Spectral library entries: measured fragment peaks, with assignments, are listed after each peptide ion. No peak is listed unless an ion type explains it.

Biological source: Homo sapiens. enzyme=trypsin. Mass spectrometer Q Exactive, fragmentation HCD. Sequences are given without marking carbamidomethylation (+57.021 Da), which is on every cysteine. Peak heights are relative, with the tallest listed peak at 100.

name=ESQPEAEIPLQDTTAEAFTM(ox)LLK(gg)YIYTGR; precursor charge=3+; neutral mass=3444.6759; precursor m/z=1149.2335
m/z	rel. int.	label
1836.947	4	y14 13C
1835.948	3	y14
1771.934	3	y14-CH4SO
1707.900	6	y13 13C
1706.901	5	y13
1642.900	4	y13-CH4SO
1635.859	5	y12
1571.862	5	y12-CH4SO
1488.792	7	y11
1424.797	5	y11-CH4SO
1387.744	4	y10
1324.753	3	y10-CH4SO 13C
1323.753	3	y10-CH4SO
1282.155	22	y21²⁺ 13C
1281.656	8	y21²⁺
1249.656	5	y21-CH4SO²⁺
1240.709	7	y9
1127.625	13	y8
1014.540	24	y7
884.402	9	b8
866.390	6	b8-H2O
856.407	10	a8
772.400	45	y6
771.318	10	b7
753.307	10	b7-H2O
656.327	4	internal-PLQDTT
642.275	6	b6
624.264	14	b6-H2O
609.337	27	y5
571.239	3	b5
555.281	6	internal-PLQDT
553.227	10	b5-H2O
540.268	38	internal-PEAEI
496.253	59	y4
454.231	25	internal-PLQD
427.184	100	internal-PEAE
424.184	9	b4-H2O
355.162	3	internal-QPE
345.141	15	b3
339.203	22	internal-PLQ
333.189	29	y3
330.130	7	internal-EAE
327.131	47	b3-H2O
314.171	8	internal-AEI
312.120	6	internal-EAE-H2O
298.140	68	internal-PEA
232.141	21	y2
217.083	3	b2
199.072	12	b2-H2O
175.119	9	y1
158.093	3	y1-NH3
120.081	5	imm. F
102.056	7	a1
101.072	80	imm. Q
Posterior probability: 99%